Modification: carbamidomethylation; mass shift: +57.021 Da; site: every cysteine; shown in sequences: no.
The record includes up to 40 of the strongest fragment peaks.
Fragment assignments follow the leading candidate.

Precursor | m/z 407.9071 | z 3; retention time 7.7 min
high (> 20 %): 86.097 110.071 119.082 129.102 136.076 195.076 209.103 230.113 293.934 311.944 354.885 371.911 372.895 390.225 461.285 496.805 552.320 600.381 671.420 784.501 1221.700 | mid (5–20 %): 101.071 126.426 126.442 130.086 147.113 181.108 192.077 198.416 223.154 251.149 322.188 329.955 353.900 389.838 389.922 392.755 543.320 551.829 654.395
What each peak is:
671.420 y6
784.501 y7
1221.700 precursor
496.805 y9²⁺
110.071 imm. H
230.113 b2
129.102 y1-H2O
86.097 imm. L/I
461.285 y8²⁺
552.320 y10-NH3²⁺
600.381 y5
322.188 internal AHL
392.755 y7²⁺
551.829 y10-H2O²⁺
147.113 y1
130.086 y1-NH3
654.395 y6-NH3
101.071 imm. Q
Top candidate: TQAHLALRSPK (very strong)
Modifications: none | Elemental formula: C53H92N18O15 | Calculated mass: 1220.6990 Da | Error: +0.4 ppm | Share of listed intensity explained: 49% | Backbone bonds with an ion: 6 of 10 | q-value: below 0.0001 | Taxon: Sordaria macrospora | Precursor neutral mass: 1220.699 Da

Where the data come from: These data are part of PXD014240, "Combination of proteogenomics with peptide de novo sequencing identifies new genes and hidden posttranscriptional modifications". This sample is of Sordaria macrospora origin. Conditions of this sample: strain: R19027 (wild type); genotype: wild type; genome: PRJNA391581; material: mycelium; time: 7 days; medium: BMM liquid medium; method: trypsin digestion, pH 8. The digestion used trypsin.